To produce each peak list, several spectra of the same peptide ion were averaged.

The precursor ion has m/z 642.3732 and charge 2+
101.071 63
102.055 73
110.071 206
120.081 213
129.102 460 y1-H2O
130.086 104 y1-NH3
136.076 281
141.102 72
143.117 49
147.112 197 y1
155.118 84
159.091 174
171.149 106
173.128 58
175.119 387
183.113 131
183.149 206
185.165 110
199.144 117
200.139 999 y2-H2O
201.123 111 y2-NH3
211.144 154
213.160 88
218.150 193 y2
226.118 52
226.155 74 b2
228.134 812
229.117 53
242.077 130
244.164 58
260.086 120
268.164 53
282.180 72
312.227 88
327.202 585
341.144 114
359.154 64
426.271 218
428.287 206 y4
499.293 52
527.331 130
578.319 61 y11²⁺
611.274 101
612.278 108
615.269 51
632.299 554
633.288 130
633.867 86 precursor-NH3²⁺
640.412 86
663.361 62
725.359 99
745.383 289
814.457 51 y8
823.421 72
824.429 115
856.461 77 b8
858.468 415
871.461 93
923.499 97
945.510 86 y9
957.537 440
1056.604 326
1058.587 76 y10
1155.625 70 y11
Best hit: KPIMDGLTPIAK
Match confidence: 0.90
PTMs: none
Elemental formula: C58H102N14O16S
Bonds covered: 7 of 11
Protein match: PTS system galactitol-specific EIIC component (gatC, P69831)
Stretches of unproven order: D5-T8, P9-I10
Probable second peptide in the scan: NIVVILPSSGER, 2+, precursor 642.37. Ions: y1 175.119 | b2 228.134 | b3 327.202 | b4 426.271 | y6 632.299 | y7 745.383 | y8 858.468 | y9 957.537 | y10 1056.604

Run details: Sample origin: Escherichia coli. Fragmentation was carried out by HCD.